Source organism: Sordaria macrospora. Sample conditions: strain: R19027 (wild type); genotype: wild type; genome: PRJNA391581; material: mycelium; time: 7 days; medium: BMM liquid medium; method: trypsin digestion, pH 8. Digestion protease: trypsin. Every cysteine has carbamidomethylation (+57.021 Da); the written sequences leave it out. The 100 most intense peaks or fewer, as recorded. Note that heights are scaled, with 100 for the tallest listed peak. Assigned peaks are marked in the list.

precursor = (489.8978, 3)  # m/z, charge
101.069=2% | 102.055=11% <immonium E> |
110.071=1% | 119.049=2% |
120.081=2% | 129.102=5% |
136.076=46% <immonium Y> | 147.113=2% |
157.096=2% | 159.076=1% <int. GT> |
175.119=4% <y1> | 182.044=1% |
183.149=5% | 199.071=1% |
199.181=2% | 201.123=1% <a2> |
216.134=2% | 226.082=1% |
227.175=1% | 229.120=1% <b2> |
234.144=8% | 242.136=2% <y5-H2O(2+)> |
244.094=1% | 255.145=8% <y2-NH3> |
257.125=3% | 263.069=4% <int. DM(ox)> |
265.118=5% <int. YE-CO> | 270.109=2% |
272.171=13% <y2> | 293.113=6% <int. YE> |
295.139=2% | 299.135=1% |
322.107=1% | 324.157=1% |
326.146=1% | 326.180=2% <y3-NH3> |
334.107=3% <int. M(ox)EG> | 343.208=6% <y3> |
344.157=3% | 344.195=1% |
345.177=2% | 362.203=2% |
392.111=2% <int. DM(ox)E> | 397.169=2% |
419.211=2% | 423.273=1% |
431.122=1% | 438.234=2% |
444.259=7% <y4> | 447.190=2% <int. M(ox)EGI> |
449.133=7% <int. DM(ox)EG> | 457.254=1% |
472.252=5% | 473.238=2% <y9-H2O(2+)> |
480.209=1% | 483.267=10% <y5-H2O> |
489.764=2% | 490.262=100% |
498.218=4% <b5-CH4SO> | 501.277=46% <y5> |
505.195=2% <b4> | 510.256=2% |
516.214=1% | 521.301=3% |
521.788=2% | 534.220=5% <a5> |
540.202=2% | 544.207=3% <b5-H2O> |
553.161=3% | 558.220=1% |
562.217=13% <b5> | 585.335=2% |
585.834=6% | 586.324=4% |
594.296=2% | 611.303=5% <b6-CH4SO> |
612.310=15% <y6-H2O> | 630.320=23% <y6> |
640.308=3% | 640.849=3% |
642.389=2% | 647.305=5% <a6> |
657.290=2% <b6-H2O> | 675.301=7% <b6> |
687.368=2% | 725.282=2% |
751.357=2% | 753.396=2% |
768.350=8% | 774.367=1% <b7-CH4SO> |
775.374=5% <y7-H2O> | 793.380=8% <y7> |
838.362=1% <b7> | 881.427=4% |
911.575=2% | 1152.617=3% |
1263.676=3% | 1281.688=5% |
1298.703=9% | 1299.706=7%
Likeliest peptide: IDM(ox)EGIYEGTAPR
Match probability: 0.99
Mods: oxidation on M3
Elemental formula: C62H98N16O23S
Calculated mass: 1466.6711 Da
Precursor error: +0.3 ppm
Matched intensity: 52%
Cleavages seen: 10 of 12
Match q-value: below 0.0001
Species: Sordaria macrospora
Neutral mass: 1466.672 Da
Order not shown by the fragments: I1-D2, M3-E4